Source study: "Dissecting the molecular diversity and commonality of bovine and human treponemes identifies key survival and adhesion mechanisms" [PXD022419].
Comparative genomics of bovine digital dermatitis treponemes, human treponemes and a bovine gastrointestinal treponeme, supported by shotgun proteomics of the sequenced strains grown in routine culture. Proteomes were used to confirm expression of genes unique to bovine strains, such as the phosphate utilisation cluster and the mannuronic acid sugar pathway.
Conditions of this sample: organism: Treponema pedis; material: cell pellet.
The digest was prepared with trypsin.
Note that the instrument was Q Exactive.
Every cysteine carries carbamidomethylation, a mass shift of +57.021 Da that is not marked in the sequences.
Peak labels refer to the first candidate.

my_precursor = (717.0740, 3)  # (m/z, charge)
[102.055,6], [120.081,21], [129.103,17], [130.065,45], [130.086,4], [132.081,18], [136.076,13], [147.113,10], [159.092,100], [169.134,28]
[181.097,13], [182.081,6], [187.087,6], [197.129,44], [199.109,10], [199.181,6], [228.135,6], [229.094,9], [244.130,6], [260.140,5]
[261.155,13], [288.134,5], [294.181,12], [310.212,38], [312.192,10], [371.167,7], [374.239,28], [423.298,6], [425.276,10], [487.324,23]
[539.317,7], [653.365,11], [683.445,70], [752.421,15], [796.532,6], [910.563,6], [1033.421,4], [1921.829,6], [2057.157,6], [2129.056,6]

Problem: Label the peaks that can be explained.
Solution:
102.055,imm. E
129.103,y1-H2O+
130.086,y1-NH3+
147.113,y1+
159.092,imm. W
169.134,internal PV-CO
181.097,b2-H2O+
197.129,internal PV
199.109,b2+
228.135,internal IN
229.094,internal NN
244.130,y2-NH3+
260.140,internal TW-CO
261.155,y2+
288.134,internal TW
294.181,b3-H2O+
310.212,internal IPV
312.192,b3+
374.239,y3+
423.298,internal IPVI
425.276,b4+
487.324,y4+
539.317,b5+
653.365,b6+
683.445,y6+
752.421,b7+
796.532,y7+
910.563,y8+

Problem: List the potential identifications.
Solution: PTIINNVETWANIPVILNK
ID confidence: 99%

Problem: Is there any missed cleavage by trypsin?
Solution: No missed cleavages.

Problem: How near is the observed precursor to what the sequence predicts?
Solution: Calculated m/z: 717.0720; error: +2.7 ppm.

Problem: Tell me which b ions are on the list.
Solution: b2, b3, b4, b5, b6 and b7.

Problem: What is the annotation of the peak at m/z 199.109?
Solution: The peak at m/z 199.109 is assigned to b2+, which represents the first 2 residues (PT), charge 1+.